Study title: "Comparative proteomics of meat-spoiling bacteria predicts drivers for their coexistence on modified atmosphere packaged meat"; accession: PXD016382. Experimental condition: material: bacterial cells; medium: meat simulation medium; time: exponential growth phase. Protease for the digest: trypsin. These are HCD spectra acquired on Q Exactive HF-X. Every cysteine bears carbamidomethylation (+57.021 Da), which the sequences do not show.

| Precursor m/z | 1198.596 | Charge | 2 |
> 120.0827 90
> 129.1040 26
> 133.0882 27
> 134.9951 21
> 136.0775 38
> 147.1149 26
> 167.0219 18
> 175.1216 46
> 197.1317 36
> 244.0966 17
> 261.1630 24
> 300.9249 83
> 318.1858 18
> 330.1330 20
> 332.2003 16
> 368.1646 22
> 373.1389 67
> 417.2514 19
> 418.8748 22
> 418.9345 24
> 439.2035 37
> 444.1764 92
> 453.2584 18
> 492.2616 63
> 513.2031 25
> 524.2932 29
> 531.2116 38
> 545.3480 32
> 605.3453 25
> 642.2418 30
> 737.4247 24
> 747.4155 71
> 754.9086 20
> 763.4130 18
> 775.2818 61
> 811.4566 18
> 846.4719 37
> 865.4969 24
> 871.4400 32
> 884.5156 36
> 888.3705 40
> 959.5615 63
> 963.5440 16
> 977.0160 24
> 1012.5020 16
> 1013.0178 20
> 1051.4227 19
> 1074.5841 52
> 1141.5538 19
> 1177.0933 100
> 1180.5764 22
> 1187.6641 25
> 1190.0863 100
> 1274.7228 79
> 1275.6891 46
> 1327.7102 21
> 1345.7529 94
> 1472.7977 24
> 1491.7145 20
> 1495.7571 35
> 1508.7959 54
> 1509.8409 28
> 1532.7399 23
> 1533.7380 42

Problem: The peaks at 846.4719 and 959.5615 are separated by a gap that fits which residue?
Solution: Gap 113.0896: leucine or isoleucine (L/I), residue mass 113.0841.

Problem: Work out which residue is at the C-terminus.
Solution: R = arginine.

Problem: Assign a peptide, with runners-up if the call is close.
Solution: [Carbamyl]-AEEASEDLYASIDLVSDKLER (prob. 90%)

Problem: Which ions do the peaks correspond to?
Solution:
  1190.0863 precursor-NH3 2+
  1345.7529 y12
  444.1764 b4
  1274.7228 y11
  747.4155 y6
  373.1389 b3
  959.5615 y8
  775.2818 b7
  1508.7959 y13
  1074.5841 y9
  175.1216 y1
  888.3705 b8
  531.2116 b5
  136.0775 imm(Y)
  846.4719 y7
  545.3480 y4
  642.2418 b6-H2O
  513.2031 b5-H2O
  1187.6641 y10
  977.0160 y17 2+
  1327.7102 y12-H2O
  754.9086 y13 2+
  330.1330 int EEA
  417.2514 y3
  1051.4227 b9
  1141.5538 y20 2+
  811.4566 y14 2+
  244.0966 b2
  1012.5020 y18 2+

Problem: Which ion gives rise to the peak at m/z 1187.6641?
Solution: For m/z 1187.6641, the assignment is y10: the last 10 residues (IDLVSDKLER), charge 1+.

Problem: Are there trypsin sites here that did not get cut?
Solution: 1, located after K18.

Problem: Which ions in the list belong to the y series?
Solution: y1, y3, y4, y6, y7, y8, y9, y10, y11, y12, y13, y14, y17, y18 and y20.

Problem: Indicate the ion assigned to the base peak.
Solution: m/z 1190.0863 is due to precursor-NH3 2+, that is, the whole peptide after loss of ammonia.